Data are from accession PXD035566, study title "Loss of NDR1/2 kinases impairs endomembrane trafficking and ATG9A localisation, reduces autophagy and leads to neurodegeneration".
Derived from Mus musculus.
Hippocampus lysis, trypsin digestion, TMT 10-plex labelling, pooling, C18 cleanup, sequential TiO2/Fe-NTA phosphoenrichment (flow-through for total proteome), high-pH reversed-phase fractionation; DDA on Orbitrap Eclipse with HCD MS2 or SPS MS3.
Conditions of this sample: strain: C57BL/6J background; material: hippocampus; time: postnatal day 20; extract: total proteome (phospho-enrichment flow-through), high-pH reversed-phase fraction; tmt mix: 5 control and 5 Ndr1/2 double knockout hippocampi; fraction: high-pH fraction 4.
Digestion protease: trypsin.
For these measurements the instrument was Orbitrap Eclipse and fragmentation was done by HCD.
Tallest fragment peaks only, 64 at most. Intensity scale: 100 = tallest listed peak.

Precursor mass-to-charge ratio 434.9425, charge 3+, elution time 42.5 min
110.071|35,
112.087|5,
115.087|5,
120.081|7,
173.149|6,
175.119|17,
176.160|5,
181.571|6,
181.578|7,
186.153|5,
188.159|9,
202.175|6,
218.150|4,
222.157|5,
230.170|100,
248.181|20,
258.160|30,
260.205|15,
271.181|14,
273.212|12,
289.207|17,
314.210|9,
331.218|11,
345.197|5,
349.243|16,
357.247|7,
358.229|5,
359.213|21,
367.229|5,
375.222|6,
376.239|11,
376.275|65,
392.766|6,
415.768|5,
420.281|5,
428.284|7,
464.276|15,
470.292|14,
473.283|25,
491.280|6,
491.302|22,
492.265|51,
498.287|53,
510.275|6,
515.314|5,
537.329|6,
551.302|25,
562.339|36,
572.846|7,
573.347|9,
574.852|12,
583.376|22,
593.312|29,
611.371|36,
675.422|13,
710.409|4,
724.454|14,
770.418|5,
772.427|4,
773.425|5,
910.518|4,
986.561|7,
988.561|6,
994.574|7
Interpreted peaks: 230.170 cleaved tag, 376.275 y1, 498.287 b2-NH3, 611.371 b3-NH3, 562.339 y3, 258.160 b2^2+, 491.302 y2, 359.213 b1, 464.276 b6^2+, 724.454 b4-NH3, 675.422 y4, 331.218 a1, 112.087 Imm-R-NH3, 515.314 b2, 910.518 b6-NH3
Likeliest peptide: [TMT6plex]-ERILADK[TMT6plex] (99%)
Modified residues: a TMT 6/10/11-plex tag on the N-terminus and a TMT 6/10/11-plex tag on K7
Chemical formula: C52[13C]8H105N13[15N]2O16
Error: -1.2 ppm
Intensity explained: 45%
Bond coverage: 6 of 6
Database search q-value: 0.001
From protein: 26S proteasome non-ATPase regulatory subunit 10 (Psmd10, Q9Z2X2)
Measured neutral mass: 1301.806 Da
Order not fixed by the main ion series: none